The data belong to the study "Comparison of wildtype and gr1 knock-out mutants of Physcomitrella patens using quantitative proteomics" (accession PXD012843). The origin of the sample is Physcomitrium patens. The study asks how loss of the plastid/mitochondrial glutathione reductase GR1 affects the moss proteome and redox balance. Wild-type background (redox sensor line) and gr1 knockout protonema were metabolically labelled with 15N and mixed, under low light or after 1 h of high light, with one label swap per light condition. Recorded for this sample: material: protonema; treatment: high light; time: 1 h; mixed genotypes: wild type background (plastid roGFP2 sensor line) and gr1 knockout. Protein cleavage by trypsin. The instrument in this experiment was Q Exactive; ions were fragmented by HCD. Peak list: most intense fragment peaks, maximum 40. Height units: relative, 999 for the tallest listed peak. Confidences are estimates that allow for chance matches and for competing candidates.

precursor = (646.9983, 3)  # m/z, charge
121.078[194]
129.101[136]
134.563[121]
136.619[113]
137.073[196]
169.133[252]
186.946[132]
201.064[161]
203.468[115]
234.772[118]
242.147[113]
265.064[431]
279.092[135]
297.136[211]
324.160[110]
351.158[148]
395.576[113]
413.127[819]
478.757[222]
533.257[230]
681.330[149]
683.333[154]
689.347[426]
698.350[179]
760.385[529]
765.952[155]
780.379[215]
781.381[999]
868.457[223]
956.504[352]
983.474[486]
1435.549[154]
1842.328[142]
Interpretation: RPEDLSVADPVAGVGAEEK
Match confidence: 0.90
Mods: none
Molecular formula: C82H135N23O31
Theoretical neutral mass: 1937.9694 Da
Explained intensity: 34%
Protein match: IAA-alanine resistance protein 1 (LOC112289773, A0A2K1JS15)
Location: 89-107
Organism: Physcomitrium patens
Identified fragments:
y5	533.257
y7	689.347
y8	760.385
y10	956.504
y10^2	478.757
b6	698.350
b8	868.457
b9	983.474
y1-18	129.101